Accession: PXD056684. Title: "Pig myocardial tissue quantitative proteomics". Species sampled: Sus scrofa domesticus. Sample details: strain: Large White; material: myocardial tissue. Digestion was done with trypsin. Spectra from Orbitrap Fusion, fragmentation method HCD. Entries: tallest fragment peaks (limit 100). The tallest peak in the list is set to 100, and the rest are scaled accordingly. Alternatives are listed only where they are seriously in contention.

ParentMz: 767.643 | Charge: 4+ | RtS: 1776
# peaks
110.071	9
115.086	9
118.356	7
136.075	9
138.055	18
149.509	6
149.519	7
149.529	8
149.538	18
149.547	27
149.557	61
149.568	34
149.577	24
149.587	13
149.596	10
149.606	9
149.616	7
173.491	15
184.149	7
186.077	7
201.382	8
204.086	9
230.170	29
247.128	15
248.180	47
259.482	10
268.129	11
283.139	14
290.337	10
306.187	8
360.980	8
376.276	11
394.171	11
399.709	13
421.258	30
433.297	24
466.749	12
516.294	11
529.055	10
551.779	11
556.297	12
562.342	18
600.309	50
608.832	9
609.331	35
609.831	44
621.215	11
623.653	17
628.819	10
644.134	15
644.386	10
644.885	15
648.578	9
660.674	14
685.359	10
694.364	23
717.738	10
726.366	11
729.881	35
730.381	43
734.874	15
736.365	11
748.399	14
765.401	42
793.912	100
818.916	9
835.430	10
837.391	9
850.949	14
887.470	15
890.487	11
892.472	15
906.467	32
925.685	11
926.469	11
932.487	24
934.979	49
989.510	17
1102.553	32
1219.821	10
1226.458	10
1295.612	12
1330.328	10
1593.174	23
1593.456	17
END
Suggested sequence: [+229.1629]-GESGNK[+229.1629]GEP[+15.9949]GAAGPQGPP[+15.9949]GPSGEEGK[+229.1629] (confidence 75%)
Peak identities: 793.91 is b13^2; 600.31 is y10^2; 934.98 is b16^2; 609.83 is b8^2 isotope; 730.38 is b11^2 isotope; 765.40 is b12^2; 609.33 is b8^2; 729.88 is b11^2; 1102.55 is y9; 906.47 is b15^2; 230.17 is whole tag; 433.30 is y2; 932.49 is y7; 694.36 is b10^2; 562.34 is y3; 989.51 is y8; 283.14 is internal GPQ; 748.40 is y5; 466.75 is y7^2; 376.28 is y1; 551.78 is y9^2; 926.47 is b16-17^2; 516.29 is b6^2; 268.13 is internal GPP[+15.9949]; 835.43 is y6; 628.82 is y11^2; 685.36 is b10-18^2